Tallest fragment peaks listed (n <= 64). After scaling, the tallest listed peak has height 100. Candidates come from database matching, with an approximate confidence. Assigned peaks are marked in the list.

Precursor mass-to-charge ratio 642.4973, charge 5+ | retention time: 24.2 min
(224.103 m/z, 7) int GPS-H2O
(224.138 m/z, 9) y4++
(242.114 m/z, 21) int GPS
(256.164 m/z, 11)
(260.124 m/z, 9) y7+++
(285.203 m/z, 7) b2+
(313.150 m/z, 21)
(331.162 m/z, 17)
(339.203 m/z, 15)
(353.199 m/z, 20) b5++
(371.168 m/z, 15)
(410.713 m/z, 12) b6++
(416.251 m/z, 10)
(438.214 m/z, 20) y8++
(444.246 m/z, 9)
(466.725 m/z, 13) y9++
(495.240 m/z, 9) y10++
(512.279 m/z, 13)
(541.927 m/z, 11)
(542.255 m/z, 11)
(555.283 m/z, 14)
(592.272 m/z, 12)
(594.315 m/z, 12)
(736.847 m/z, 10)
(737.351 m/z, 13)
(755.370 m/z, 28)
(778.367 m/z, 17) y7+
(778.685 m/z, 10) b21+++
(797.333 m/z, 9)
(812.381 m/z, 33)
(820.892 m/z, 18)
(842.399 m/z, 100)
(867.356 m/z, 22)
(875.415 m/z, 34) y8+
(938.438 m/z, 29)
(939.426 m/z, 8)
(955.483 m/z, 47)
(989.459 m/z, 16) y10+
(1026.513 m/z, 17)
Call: KRPWHDGSGTSEHREMEAQGGPSEDRGSK 0.90
Formula: C130H202N46O48S
Theoretical neutral mass: 3207.4500 Da
Bond coverage: 8 of 28
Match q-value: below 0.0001
Precursor neutral mass: 3207.450 Da
Residues the ladder does not order: K1-R2, P3-H5, G7-Q19, S23-D25, R26-K29

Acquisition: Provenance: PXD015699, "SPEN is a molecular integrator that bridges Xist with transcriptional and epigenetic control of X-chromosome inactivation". Organism: Mus musculus. Proteolysis was carried out with trypsin. Fragmentation: HCD; instrument: Q Exactive HF-X.